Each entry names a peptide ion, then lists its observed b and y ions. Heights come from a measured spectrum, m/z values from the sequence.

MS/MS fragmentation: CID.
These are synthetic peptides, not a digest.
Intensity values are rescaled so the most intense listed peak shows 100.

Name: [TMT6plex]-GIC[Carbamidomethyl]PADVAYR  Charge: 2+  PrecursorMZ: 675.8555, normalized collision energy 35
mz 508.288 intensity 100 "y4+", mz 843.423 intensity 92 "b6+", mz 560.306 intensity 17 "b3+", mz 1176.592 intensity 16 "b9+", mz 791.405 intensity 13 "y7+", mz 1013.529 intensity 13 "b8+", mz 400.276 intensity 12 "b2+", mz 951.435 intensity 12 "y8+", mz 942.492 intensity 8 "b7+", mz 287.192 intensity 7 "b1+"
mz 532.763 intensity 3 "y9++", mz 1064.519 intensity 3 "y9+", mz 338.182 intensity 2 "y2+", mz 409.219 intensity 2 "y3+", mz 728.396 intensity 2 "b5+", mz 623.315 intensity 1 "y5+", mz 657.359 intensity 1 "b4+"

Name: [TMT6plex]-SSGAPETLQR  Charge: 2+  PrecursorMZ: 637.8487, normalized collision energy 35
mz 758.388 intensity 100 "b6+", mz 517.309 intensity 98 "y4+", mz 532.293 intensity 95 "b4+", mz 743.405 intensity 64 "y6+", mz 1100.578 intensity 56 "b9+", mz 958.495 intensity 41 "y9+", mz 859.436 intensity 39 "b7+", mz 972.520 intensity 35 "b8+", mz 871.463 intensity 28 "y8+", mz 317.202 intensity 20 "b1+"
mz 461.256 intensity 20 "b3+", mz 404.234 intensity 12 "b2+", mz 814.442 intensity 12 "y7+", mz 416.262 intensity 6 "y3+", mz 303.178 intensity 4 "y2+", mz 407.725 intensity 3 "y7++", mz 646.352 intensity 3 "y5+", mz 479.751 intensity 1 "y9++"

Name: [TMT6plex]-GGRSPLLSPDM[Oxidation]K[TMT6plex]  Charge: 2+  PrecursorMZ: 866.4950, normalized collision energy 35
mz 1209.679 intensity 100 "b10+", mz 523.311 intensity 47 "y2+", mz 605.343 intensity 19 "b10++", mz 910.567 intensity 16 "b7+", mz 822.423 intensity 13 "y5+", mz 997.599 intensity 11 "b8+", mz 735.391 intensity 10 "y4+", mz 1145.644 intensity 9 "y8+", mz 500.314 intensity 6 "b3+", mz 797.483 intensity 6 "b6+"
mz 376.276 intensity 5 "y1+", mz 524.799 intensity 5 "y7++", mz 587.346 intensity 5 "b4+", mz 1232.676 intensity 5 "y9+", mz 935.507 intensity 3 "y6+", mz 499.303 intensity 2 "b8++", mz 678.861 intensity 2 "b11++", mz 694.892 intensity 2 "y10++", mz 1356.714 intensity 2 "b11+", mz 638.338 intensity 1 "y3+"

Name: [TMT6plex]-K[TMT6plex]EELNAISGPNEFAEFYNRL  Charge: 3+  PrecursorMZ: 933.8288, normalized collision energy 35
mz 572.342 intensity 100 "b6++", mz 536.824 intensity 79 "b5++", mz 1543.718 intensity 59 "y13+", mz 628.884 intensity 58 "b7++", mz 1059.526 intensity 37 "y8+", mz 1256.761 intensity 35 "b7+", mz 712.378 intensity 34 "y5+", mz 1456.686 intensity 34 "y12+", mz 672.400 intensity 33 "b8++", mz 1044.554 intensity 30 "b15++"
mz 1399.664 intensity 29 "y11+", mz 870.980 intensity 27 "b12++", mz 700.911 intensity 26 "b9++", mz 841.420 intensity 22 "y6+", mz 912.457 intensity 20 "y7+", mz 944.514 intensity 20 "b13++", mz 1143.677 intensity 20 "b6+", mz 806.459 intensity 17 "b11++", mz 565.309 intensity 16 "y4+", mz 980.033 intensity 16 "b14++"
mz 1400.815 intensity 16 "b9+", mz 1343.793 intensity 15 "b8+", mz 1188.568 intensity 13 "y9+", mz 1118.089 intensity 12 "b16++", mz 1072.640 intensity 11 "b5+", mz 423.260 intensity 8 "b3++", mz 1656.802 intensity 8 "y14+", mz 358.739 intensity 7 "b2++", mz 845.513 intensity 7 "b3+", mz 958.597 intensity 7 "b4+"
mz 1199.620 intensity 6 "b17++", mz 1302.611 intensity 6 "y10+", mz 479.802 intensity 5 "b4++", mz 402.246 intensity 4 "y3+", mz 587.428 intensity 4 "b1+", mz 716.471 intensity 4 "b2+", mz 728.846 intensity 4 "y12++", mz 772.362 intensity 4 "y13++", mz 749.438 intensity 3 "b10++", mz 1107.029 intensity 3 "y19++"
mz 1727.839 intensity 3 "y15+", mz 594.788 intensity 2 "y9++", mz 1841.882 intensity 2 "y16+", mz 651.809 intensity 1 "y10++", mz 1042.508 intensity 1 "y18++", mz 1954.966 intensity 1 "y17+"

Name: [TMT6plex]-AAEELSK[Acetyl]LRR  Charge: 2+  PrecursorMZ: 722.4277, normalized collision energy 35
mz 701.442 intensity 100 "y5+", mz 635.372 intensity 94 "b9++", mz 630.330 intensity 53 "b4+", mz 501.287 intensity 44 "b3+", mz 1269.736 intensity 31 "b9+", mz 814.526 intensity 21 "y6+", mz 301.207 intensity 16 "b1+", mz 372.244 intensity 15 "b2+", mz 743.414 intensity 14 "b5+", mz 830.446 intensity 13 "b6+"
mz 472.288 intensity 12 "y7++", mz 572.328 intensity 11 "y9++", mz 943.568 intensity 11 "y7+", mz 1000.551 intensity 11 "b7+", mz 1113.635 intensity 10 "b8+", mz 614.410 intensity 7 "y4+", mz 331.220 intensity 6 "y2+", mz 536.809 intensity 6 "y8++", mz 444.304 intensity 5 "y3+", mz 557.321 intensity 4 "b8++"
mz 1143.648 intensity 3 "y9+", mz 500.779 intensity 2 "b7++", mz 1072.611 intensity 2 "y8+"

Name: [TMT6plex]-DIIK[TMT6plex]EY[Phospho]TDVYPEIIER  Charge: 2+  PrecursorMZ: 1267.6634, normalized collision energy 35
mz 1018.557 intensity 100 "y8+", mz 1095.568 intensity 84 "y15++", mz 1516.770 intensity 61 "b8+", mz 756.425 intensity 47 "y6+", mz 919.488 intensity 36 "y7+", mz 1778.902 intensity 29 "b10+", mz 1057.666 intensity 21 "b5+", mz 1615.839 intensity 20 "b9+", mz 928.623 intensity 19 "b4+", mz 1234.631 intensity 15 "y10+"
mz 982.484 intensity 13 "y13++", mz 1477.661 intensity 13 "y11+", mz 530.330 intensity 11 "y4+", mz 1133.584 intensity 10 "y9+", mz 1180.608 intensity 9 "b15++", mz 889.955 intensity 8 "b10++", mz 571.365 intensity 7 "b3+", mz 739.334 intensity 7 "y11++", mz 1963.962 intensity 7 "y13+", mz 1039.026 intensity 6 "y14++"
mz 1606.704 intensity 6 "y12+", mz 458.281 intensity 5 "b2+", mz 659.372 intensity 5 "y5+", mz 758.889 intensity 5 "b8++", mz 1059.544 intensity 5 "b13++", mz 1003.002 intensity 4 "b12++", mz 1300.695 intensity 4 "b6+", mz 1401.743 intensity 3 "b7+", mz 417.246 intensity 2 "y3+", mz 808.423 intensity 2 "b9++"
mz 938.481 intensity 1 "b11++"

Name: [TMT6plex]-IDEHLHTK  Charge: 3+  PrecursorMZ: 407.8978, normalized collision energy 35
mz 458.281 intensity 100 "b2+", mz 382.706 intensity 41 "y6++", mz 487.766 intensity 28 "b6++", mz 248.160 intensity 23 "y2+", mz 538.290 intensity 23 "b7++", mz 385.219 intensity 21 "y3+", mz 362.695 intensity 16 "b4++", mz 498.303 intensity 16 "y4+", mz 587.324 intensity 14 "b3+", mz 318.185 intensity 11 "y5++"
mz 249.655 intensity 9 "y4++", mz 837.467 intensity 6 "b5+", mz 343.254 intensity 5 "b1+", mz 419.237 intensity 5 "b5++", mz 440.220 intensity 4 "y7++", mz 147.113 intensity 3 "y1+", mz 724.383 intensity 3 "b4+", mz 635.362 intensity 1 "y5+"

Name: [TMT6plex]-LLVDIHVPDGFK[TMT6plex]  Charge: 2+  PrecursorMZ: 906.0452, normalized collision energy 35
mz 792.445 intensity 100 "y5+", mz 1019.645 intensity 67 "b7+", mz 670.434 intensity 64 "b4+", mz 580.366 intensity 62 "y3+", mz 920.577 intensity 41 "b6+", mz 1141.657 intensity 29 "y8+", mz 783.518 intensity 28 "b5+", mz 1028.573 intensity 24 "y7+", mz 891.514 intensity 22 "y6+", mz 1231.725 intensity 22 "b9+"
mz 456.338 intensity 15 "b2+", mz 1256.684 intensity 11 "y9+", mz 376.276 intensity 10 "y1+", mz 555.407 intensity 9 "b3+", mz 343.254 intensity 8 "b1+", mz 1355.752 intensity 5 "y10+", mz 1468.836 intensity 5 "y11+", mz 695.393 intensity 4 "y4+", mz 734.922 intensity 4 "y11++", mz 523.344 intensity 3 "y2+"
mz 644.877 intensity 3 "b10++", mz 510.326 intensity 2 "b7++", mz 678.380 intensity 2 "y10++", mz 718.411 intensity 2 "b11++", mz 1435.815 intensity 2 "b11+", mz 571.332 intensity 1 "y8++", mz 628.845 intensity 1 "y9++"